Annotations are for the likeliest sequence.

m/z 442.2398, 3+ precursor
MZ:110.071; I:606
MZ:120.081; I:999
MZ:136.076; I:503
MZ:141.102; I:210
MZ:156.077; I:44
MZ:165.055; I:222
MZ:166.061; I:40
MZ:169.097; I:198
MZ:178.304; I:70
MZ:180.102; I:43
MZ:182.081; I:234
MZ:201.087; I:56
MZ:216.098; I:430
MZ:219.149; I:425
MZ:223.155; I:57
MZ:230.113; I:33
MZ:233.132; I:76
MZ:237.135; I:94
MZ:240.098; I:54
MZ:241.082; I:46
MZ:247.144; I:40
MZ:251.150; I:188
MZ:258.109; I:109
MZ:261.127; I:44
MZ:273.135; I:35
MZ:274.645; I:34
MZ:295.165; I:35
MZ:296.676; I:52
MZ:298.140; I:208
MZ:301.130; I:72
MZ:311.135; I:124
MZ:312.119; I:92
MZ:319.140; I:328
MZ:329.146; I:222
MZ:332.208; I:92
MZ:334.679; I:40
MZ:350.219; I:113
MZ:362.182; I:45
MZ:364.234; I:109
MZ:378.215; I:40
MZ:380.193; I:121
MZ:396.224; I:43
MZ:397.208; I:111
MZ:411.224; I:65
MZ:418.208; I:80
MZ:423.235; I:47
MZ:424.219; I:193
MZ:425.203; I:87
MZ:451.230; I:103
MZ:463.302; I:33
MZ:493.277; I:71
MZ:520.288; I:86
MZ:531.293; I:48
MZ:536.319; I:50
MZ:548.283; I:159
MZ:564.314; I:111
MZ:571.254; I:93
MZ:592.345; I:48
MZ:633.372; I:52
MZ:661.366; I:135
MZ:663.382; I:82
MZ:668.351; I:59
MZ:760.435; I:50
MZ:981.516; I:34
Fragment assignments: y1 at 182.081; y2 at 319.140; y3 at 418.208; y4 at 531.293; y5 at 668.351; y5^2 at 334.679; y8 at 981.516; b2 at 247.144; y2-H2O at 301.130; a2 at 219.149; PA-CO internal at 141.102; PA internal at 169.097; AE internal at 201.087; LH-CO internal at 223.155; VH internal at 237.135; LH internal at 251.150; PAE internal at 298.140; HLV internal at 350.219; ELH-H2O internal at 362.182; LHL internal at 364.234; ELH internal at 380.193; PAEL internal at 411.224; AELH internal at 451.230; LHLV internal at 463.302; ELHL internal at 493.277; PAELH internal at 548.283; PAELHL internal at 661.366; imm(H) at 110.071; imm(F) at 120.081; imm(Y) at 136.076
Sequence: VFPAELHLVHY
How sure: secure, 98%
Modifications: none; Elemental formula: C65H93N15O15; Protein match: Carbonic anhydrase (O3P69_006338, A0AAW0U2T6); Residues: 46-56; Protein's organism: Scylla paramamosain; Measured neutral mass: 1323.698 Da; Cleavage: one end was not made by the enzyme; Stretches of unproven order: V1-F2, A4-L6

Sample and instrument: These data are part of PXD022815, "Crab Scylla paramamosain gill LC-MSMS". Biological source: Scylla paramamosain. The proteins had been digested by trypsin. Instrument: Orbitrap Fusion Lumos (fragmentation by HCD).